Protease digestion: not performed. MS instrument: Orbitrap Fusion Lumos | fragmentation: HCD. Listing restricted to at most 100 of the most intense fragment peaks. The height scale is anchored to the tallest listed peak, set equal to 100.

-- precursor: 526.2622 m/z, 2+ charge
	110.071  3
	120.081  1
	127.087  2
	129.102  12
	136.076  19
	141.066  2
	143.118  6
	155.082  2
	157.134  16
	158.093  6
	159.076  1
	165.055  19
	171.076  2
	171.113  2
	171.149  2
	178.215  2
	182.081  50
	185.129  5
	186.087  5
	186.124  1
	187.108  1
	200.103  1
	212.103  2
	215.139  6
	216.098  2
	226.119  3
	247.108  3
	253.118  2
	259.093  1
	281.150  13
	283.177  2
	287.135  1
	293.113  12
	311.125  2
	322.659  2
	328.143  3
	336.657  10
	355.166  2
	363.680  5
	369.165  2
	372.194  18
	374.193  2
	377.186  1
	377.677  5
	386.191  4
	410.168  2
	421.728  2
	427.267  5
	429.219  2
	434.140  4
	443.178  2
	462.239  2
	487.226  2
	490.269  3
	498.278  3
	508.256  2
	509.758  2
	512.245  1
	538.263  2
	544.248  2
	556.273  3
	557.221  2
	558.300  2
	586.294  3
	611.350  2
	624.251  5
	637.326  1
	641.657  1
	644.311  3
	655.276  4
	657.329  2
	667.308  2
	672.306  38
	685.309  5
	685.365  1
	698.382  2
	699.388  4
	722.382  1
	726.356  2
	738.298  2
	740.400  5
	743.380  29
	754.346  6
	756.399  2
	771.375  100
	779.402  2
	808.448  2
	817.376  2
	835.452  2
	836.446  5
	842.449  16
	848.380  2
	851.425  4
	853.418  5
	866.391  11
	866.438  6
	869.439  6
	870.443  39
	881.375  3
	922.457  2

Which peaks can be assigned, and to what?
Imm-Y = 136.076, AS-H2O internal = 141.066, a2 = 158.093, AS internal = 159.076, y1 = 182.081, b2 = 186.087, y2 = 281.150, b6-NH3 2+ = 328.143, b6 2+ = 336.657, b7-H2O 2+ = 377.186, b7-NH3 2+ = 377.677, b7 2+ = 386.191, b4 = 429.219, SRDQ internal = 487.226, y4-H2O = 490.269, b5 = 544.248, a6 = 644.311, b6-NH3 = 655.276, b6 = 672.306, a7 = 743.380, b7-NH3 = 754.346, b7 = 771.375, y6 = 779.402, a8 = 842.449, b8-NH3 = 853.418, y7 = 866.438, b8 = 870.443

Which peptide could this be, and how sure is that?
NASRDQVVY [0.99]

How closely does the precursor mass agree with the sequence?
Taking 526.2620 as the calculated m/z, the error equals +0.4 ppm.